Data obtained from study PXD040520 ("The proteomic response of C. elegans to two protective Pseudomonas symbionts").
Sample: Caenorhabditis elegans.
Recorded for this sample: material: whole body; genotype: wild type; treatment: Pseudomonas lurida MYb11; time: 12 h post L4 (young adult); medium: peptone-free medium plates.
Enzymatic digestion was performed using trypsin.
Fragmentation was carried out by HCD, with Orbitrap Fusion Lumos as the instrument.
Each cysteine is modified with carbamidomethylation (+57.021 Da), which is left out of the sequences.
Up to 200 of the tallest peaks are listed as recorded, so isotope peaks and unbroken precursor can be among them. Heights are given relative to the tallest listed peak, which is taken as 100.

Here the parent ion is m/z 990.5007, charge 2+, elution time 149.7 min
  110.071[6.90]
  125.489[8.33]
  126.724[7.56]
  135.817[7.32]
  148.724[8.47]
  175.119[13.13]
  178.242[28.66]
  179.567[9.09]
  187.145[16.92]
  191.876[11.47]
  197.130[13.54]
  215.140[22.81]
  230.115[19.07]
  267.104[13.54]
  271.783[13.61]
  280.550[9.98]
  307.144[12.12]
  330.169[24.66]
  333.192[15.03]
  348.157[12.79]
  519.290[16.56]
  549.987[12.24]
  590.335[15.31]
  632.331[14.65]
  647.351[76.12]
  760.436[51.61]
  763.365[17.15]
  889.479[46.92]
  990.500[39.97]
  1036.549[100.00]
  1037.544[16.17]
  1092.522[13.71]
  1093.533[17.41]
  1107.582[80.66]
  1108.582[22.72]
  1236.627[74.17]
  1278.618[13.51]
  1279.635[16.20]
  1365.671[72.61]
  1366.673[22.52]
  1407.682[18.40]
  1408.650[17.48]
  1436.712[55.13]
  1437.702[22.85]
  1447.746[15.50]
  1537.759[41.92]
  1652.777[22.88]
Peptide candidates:
* LTLDTAEEAFEIGASVTGR: 0.99
PTMs: none; Formula: C85H138N22O32; Calculated monoisotopic mass: 1978.9848 Da; Backbone bonds with an ion: 15 of 18; Residues whose order the peaks leave open: L1-T2, S15-V16, T17-G18
Matched peaks: 175.119 = y1, 187.145 = a2, 197.130 = b2-H2O, 215.140 = b2, 330.169 = int. TLD, 333.192 = y3, 348.157 = int. EAF, 519.290 = y5, 590.335 = y6, 647.351 = y7, 760.436 = y8, 889.479 = y9, 990.500 = parent^2+, 1036.549 = y10, 1037.544 = y10 13C, 1107.582 = y11, 1108.582 = y11 13C, 1236.627 = y12, 1365.671 = y13, 1366.673 = y13 13C, 1436.712 = y14, 1537.759 = y15, 1652.777 = y16